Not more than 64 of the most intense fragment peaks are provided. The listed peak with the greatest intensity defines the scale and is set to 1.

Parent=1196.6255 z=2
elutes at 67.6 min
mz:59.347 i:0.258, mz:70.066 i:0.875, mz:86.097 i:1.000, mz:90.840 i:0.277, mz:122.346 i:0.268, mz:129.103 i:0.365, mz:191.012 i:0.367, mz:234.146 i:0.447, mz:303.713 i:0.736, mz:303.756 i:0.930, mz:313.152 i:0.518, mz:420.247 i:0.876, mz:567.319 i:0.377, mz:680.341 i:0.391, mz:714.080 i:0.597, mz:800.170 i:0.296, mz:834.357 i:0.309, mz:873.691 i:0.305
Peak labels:
| m/z | ion |
|---|---|
| 70.066 | immonium P |
| 86.097 | immonium L/I |
| 129.103 | y1-H2O |
| 234.146 | y2 |
| 313.152 | int(PNT) |
| 420.247 | y4 |
| 567.319 | y5 |
| 680.341 | b8-H2O |
Interpretation: LGTGGPNTPAVSFLDPSLTFSVSK (tentative)

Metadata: Origin (species): Fructobacillus tropaeoli. Sample details: strain: CRL 2034; material: cell-free extract; medium: MRSf; time: 24 h growth; extract: size-exclusion chromatography selenium peak fraction, trypsin digest. Protease: trypsin. Fragment spectra were generated by HCD and measured on Q Exactive HF.